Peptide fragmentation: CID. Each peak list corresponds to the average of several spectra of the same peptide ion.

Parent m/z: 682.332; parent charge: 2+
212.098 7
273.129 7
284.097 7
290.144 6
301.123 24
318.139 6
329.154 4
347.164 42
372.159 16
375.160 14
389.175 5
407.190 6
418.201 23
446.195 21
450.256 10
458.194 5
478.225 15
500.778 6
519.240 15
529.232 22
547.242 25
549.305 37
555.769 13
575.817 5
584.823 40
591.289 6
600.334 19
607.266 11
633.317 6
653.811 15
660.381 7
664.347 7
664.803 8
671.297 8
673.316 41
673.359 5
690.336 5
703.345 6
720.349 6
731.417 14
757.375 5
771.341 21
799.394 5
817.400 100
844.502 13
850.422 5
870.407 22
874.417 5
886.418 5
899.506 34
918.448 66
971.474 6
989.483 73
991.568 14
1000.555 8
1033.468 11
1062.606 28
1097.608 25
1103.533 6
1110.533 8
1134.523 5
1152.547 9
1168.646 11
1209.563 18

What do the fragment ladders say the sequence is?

Precursor neutral mass is 1362.649 Da (m/z 682.332, charge state 2+).

y series, read from the C-terminus, starting from water plus a proton (19.018):
y? 407.190: +388.172 = a stretch of undetermined residues
y? 478.225: +71.035 = A
y? 607.266: +129.041 = E
y? 720.349: +113.083 = L/I
y? 817.400: +97.051 = P
y? 918.448: +101.048 = T
y? 989.483: +71.035 = A
y? 1152.547: +163.064 = Y
y? 1209.563: +57.016 = G
Between the last y ion and the whole peptide (MH+): 154.09 = a mass that would fit G + P

The b series goes from the N-terminus, and its starting value is a proton (1.007):
b? 212.098: +211.091 = a mass that would fit N + P
b? 375.160: +163.062 = Y
b? 446.195: +71.035 = A
b? 547.242: +101.047 = T
b? 757.375: +210.133 = a mass that would fit L/I + P
b? 886.418: +129.043 = E

Putting the steps together: <154.09>GYATPLEA<388.172>. This is not a full sequence. Each L may be isoleucine.

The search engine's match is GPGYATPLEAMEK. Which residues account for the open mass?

154.09 Da is GP, whose residues add up to 154.074.
388.172 Da is MEK, whose residues add up to 388.178.
The peptide's calculated mass is 1362.649 Da.

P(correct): 99%
Marked peaks: 212.10: b3; 318.14: internal PGY; 347.16: a4; 375.16: b4; 389.18: y3-18; 407.19: y3; 418.20: a5; 446.20: b5; 478.23: y4; 519.24: a6; 529.23: b6-18; 547.24: b6; 607.27: y5; 653.81: y12(2+); 671.30: internal PLEAME; 673.32: p-18(2+); 720.35: y6; 757.38: b8; 799.39: y7-18; 817.40: y7; 886.42: b9; 918.45: y8; 971.47: y9-18; 989.48: y9; 1134.52: y10-18; 1152.55: y10; 1209.56: y11